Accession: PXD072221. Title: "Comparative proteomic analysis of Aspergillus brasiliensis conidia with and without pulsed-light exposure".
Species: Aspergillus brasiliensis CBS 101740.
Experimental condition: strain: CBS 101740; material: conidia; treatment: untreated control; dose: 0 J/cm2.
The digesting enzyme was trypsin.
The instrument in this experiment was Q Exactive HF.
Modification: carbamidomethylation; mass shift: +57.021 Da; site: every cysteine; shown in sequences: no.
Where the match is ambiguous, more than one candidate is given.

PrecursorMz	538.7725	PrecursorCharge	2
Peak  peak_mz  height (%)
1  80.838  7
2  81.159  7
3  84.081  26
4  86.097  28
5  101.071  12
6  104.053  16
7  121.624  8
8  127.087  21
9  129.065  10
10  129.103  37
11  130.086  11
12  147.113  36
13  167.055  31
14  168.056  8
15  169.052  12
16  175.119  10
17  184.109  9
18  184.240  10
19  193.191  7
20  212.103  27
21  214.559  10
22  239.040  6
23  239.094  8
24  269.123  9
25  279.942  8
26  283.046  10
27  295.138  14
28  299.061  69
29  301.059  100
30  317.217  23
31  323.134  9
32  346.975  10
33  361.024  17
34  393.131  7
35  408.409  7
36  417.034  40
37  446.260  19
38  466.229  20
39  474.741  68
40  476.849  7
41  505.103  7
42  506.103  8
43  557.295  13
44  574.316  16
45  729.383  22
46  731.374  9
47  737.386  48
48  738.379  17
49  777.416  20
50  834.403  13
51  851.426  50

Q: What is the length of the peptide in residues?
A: 10 amino acid residues.

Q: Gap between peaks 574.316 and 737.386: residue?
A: Taking the difference yields 163.070, in agreement with tyrosine (Y), residue mass 163.063.

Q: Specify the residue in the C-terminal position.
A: That is lysine (K).

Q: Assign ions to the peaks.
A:
147.11: y1
317.22: y3
446.26: y4
574.32: y5
737.39: y6
851.43: y7
474.74: y8 2+
129.07: b2
129.10: y1-H2O
130.09: y1-NH3
557.30: y5-NH3
834.40: y7-NH3
466.23: y8-NH3 2+
323.13: b4-NH3
101.07: a2
269.12: int(GPN)
84.08: imm. K-NH3
86.10: imm. L/I

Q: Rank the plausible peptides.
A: AGPNYQEGLK (prob. 0.99)

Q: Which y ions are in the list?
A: y1, y3, y4, y5, y6, y7 and y8.